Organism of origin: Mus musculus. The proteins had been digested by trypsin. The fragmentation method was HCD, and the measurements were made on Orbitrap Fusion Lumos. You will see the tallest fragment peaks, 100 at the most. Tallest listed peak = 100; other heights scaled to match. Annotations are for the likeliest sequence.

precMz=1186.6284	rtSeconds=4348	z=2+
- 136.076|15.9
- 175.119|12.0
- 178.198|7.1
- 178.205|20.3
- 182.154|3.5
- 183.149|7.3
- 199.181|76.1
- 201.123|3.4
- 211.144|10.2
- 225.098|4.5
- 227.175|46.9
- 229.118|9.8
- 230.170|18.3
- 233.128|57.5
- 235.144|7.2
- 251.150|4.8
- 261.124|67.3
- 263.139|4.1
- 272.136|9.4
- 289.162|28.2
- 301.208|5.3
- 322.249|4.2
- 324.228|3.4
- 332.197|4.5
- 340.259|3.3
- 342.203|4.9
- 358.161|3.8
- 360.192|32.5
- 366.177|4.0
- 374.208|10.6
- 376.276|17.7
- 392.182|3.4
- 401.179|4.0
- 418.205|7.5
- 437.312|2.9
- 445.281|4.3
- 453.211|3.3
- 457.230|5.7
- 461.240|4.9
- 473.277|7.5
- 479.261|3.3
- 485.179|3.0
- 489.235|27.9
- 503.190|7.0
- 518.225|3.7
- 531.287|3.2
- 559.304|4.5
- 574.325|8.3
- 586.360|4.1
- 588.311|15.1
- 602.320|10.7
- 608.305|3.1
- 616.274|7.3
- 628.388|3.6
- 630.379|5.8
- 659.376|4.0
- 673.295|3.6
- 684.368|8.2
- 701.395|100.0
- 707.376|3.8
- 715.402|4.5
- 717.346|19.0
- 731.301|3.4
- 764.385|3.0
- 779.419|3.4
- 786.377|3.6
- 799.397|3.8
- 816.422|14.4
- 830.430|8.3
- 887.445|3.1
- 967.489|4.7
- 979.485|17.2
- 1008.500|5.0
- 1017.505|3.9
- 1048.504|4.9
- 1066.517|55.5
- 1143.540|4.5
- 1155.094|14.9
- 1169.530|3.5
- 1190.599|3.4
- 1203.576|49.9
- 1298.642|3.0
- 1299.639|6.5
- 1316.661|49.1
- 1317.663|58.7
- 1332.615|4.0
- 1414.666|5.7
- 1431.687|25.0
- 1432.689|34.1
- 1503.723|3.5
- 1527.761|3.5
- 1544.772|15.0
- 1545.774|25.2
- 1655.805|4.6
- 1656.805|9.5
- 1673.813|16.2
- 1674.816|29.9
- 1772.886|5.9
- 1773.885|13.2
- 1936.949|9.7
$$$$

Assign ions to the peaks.
| m/z | ion |
|---|---|
| 175.119 | y1 |
| 289.162 | y2 |
| 418.205 | y3 |
| 531.287 | y4 |
| 588.311 | y5 |
| 701.395 | y6 |
| 816.422 | y7 |
| 979.485 | y8 |
| 1066.517 | y9 |
| 1203.576 | y10 |
| 1316.661 | y11 |
| 1431.687 | y12 |
| 1544.772 | y13 |
| 1673.813 | y14 |
| 1772.886 | y15 |
| 227.175 | b2 |
| 340.259 | b3 |
| 437.312 | b4 |
| 272.136 | y2-17 |
| 401.179 | y3-17 |
| 684.368 | y6-17 |
| 799.397 | y7-17 |
| 1048.504 | y9-18 |
| 1298.642 | y11-18 |
| 1299.639 | y11-17 |
| 1414.666 | y12-17 |
| 1655.805 | y14-18 |
| 322.249 | b3-18 |
| 199.181 | a2 |
| 183.149 | LP-28 internal |
| 201.123 | VE-28 internal |
| 211.144 | LP internal |
| 225.098 | HS internal |
| 229.118 | VE internal |
| 233.128 | PY-28 internal |
| 235.144 | YV-28 internal |
| 251.150 | LH internal |
| 261.124 | PY internal |
| 263.139 | YV internal |
| 324.228 | ILP internal |
| 342.203 | VEL internal |
| 358.161 | ELD internal |
| 360.192 | PYV internal |
| 366.177 | DLH internal |
| 374.208 | LPY internal |
| 392.182 | YVE internal |
| 453.211 | DLHS internal |
| 457.230 | VELD internal |
| 473.277 | LPYV internal |
| 479.261 | LDLH internal |
| 489.235 | PYVE internal |
| 503.190 | HSYD internal |
| 602.320 | PYVEL internal |
| 717.346 | PYVELD internal |
| 136.076 | imm. Y |
| 1317.663 | y11 13C |
| 1432.689 | y12 13C |
| 1545.774 | y13 13C |
| 1674.816 | y14 13C |

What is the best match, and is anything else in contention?
LILPYVELDLHSYDLGIENR 99%